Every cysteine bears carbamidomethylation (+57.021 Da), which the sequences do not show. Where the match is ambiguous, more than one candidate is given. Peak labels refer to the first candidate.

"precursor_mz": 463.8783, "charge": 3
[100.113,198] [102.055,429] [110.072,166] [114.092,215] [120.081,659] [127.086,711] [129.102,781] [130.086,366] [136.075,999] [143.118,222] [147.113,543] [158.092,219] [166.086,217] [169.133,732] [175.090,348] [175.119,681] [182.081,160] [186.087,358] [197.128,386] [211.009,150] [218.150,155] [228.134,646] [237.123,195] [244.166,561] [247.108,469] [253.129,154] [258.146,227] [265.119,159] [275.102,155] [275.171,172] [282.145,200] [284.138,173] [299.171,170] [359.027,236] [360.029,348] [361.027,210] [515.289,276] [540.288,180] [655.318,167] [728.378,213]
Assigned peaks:
| m/z | ion |
|---|---|
| 175.119 | y1 +R |
| 540.288 | y4 +IHD |
| 655.318 | y5 +D |
| 158.092 | y1-17 |
| 175.090 | a2 |
| 102.055 | immonium E |
| 110.072 | immonium H |
| 120.081 | immonium F |
Peptide: AMAENAFDIHDR
Confidence in the match: 90%
Other contenders: none
Modifications: none | Chemical formula: C58H88N18O20S | Explained intensity: 21% | Bonds covered: 3 of 11 | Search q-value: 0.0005 | Source protein: Plastid lipid-associated protein/fibrillin conserved domain-containing protein (PTTT1_LOCUS4788, A0A8J9RZ18) | Location: 161-172 | Species: Phaeodactylum tricornutum | Residues the ladder does not order: A1-F7, I9-D11

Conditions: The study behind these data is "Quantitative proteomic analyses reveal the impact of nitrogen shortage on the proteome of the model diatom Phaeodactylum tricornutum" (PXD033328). The biological source of the sample is Phaeodactylum tricornutum. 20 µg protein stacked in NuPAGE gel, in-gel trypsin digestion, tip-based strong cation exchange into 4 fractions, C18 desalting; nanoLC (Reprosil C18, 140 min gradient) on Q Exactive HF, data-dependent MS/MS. Proteins were digested with trypsin. Data were collected with HCD fragmentation on Q Exactive HF.